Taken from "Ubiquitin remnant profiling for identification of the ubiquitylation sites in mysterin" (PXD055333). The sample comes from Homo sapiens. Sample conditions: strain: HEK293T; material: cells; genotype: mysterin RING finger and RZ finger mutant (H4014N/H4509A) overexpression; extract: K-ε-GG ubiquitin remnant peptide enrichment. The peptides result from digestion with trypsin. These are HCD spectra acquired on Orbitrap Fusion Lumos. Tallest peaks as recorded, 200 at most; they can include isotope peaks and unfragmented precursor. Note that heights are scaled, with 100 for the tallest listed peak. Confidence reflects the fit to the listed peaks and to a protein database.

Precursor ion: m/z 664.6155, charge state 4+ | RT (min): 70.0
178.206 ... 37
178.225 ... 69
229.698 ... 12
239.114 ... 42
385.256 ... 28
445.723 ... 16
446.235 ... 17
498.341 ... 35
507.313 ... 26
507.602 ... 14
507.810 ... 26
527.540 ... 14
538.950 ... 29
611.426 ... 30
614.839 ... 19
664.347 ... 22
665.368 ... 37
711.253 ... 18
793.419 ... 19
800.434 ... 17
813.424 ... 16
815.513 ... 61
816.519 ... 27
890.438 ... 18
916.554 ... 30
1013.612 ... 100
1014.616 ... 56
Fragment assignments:
- 239.114: b2
- 385.256: y3
- 445.723: b8(2+)
- 498.341: y4
- 507.313: y9(2+)
- 507.810: y9(2+) isotope
- 611.426: y5
- 815.513: y7
- 816.519: y7 isotope
- 890.438: b8
- 916.554: y8
- 1013.612: y9
- 1014.616: y9 isotope
Call: THLSLSHNPEQK(+114.04)GVPTGFILPIR
Match probability: 90%
Modifications: a diglycine remnant of ubiquitin on K12
Chemical formula: C119H191N35O34
Precursor mass error: +1.4 ppm
Bond coverage: 8 of 22
Protein: C-1-tetrahydrofolate synthase, cytoplasmic (MTHFD1, P11586)
Residues: 867-889
Measured neutral mass: 2654.433 Da
Stretches of unproven order: T1-H2, L3-N8, P9-V14, G17-F18, P21-R23